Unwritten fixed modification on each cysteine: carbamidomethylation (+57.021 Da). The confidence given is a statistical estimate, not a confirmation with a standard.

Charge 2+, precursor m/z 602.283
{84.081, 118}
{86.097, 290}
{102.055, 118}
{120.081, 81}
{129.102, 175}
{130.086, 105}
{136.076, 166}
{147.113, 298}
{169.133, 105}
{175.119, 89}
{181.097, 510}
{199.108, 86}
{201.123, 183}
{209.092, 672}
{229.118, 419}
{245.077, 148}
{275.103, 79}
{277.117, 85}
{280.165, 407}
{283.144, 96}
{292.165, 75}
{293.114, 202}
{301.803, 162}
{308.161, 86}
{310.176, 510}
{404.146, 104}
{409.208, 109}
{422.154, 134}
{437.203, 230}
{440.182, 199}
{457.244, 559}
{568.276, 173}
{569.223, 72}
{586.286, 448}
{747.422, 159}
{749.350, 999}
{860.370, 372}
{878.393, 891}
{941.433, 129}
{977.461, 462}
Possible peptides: {"EPVEYEFYK": "99%"}
PTMs: none; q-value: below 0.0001; Neutral mass: 1202.551 Da
Fragment annotation: 147.113 [y1], 310.176 [y2], 457.244 [y3], 586.286 [y4], 749.350 [y5], 878.393 [y6], 977.461 [y7], 129.102 [y1-H2O], 130.086 [y1-NH3], 292.165 [y2-H2O], 568.276 [y4-H2O], 209.092 [b2-H2O], 308.161 [b3-H2O], 437.203 [b4-H2O], 102.055 [a1], 199.108 [a2], 201.123 [int VE-CO], 229.118 [int VE], 275.103 [int EY-H2O], 277.117 [int EF], 293.114 [int EY], 404.146 [int EYE-H2O], 422.154 [int EYE], 440.182 [int YEF], 569.223 [int EYEF], 84.081 [K-NH3 immonium], 120.081 [F immonium], 136.076 [Y immonium]

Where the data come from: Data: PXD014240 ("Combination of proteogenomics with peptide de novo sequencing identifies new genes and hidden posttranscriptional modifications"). Species of origin: Sordaria macrospora. Recorded for this sample: strain: R19027 (wild type); genotype: wild type; genome: PRJNA391581; material: mycelium; time: 7 days; medium: BMM liquid medium; method: trypsin digestion, pH 8. The protease used was trypsin.